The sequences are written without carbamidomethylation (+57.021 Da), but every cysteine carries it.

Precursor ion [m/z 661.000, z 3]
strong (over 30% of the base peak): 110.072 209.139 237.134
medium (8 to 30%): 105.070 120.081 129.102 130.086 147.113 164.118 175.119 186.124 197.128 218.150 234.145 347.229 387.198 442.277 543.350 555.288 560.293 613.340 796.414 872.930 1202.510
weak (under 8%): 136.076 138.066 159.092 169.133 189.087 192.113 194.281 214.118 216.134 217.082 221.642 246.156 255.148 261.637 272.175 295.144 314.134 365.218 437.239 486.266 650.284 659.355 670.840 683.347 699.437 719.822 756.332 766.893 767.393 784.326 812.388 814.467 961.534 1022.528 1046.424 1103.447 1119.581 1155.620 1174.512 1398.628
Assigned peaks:
mz,ion
147.113,y1+ +K
234.145,y2+ +S
347.229,y3+ +I
543.350,y5+ +PV
272.175,y5++
699.437,y7+ +GV
814.467,y8+ +D
961.534,y9+ +F
1155.620,y11+ +GH
766.893,y14++ +TFE
872.930,y16++ +PD
237.134,b2+ +HV
719.822,b13++
129.102,y1-H2O+
130.086,y1-NH3+
216.134,y2-H2O+
209.139,a2+
169.133,int(VP-CO)
189.087,int(DT-CO)
197.128,int(VP)
217.082,int(DT)
314.134,int(PDT)
110.072,immonium H
120.081,immonium F
767.393,y14++ M+1
Likeliest peptide: HVPDTFEGHFDGVPVISK (high)
Modified residues: none | Molecular formula: C91H133N23O27 | Share of listed intensity explained: 58% | Taxon: Homo sapiens | Observed mass: 1979.978 Da | Residues whose order the peaks leave open: H1-V2, P3-D4, T5-E7, G8-H9, G12-V13, P14-V15

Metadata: The analysed material came from Homo sapiens. The sample: extract: depleted plasma, basic reversed-phase peptide fraction; fraction: 5. Which fragmentation method? HCD.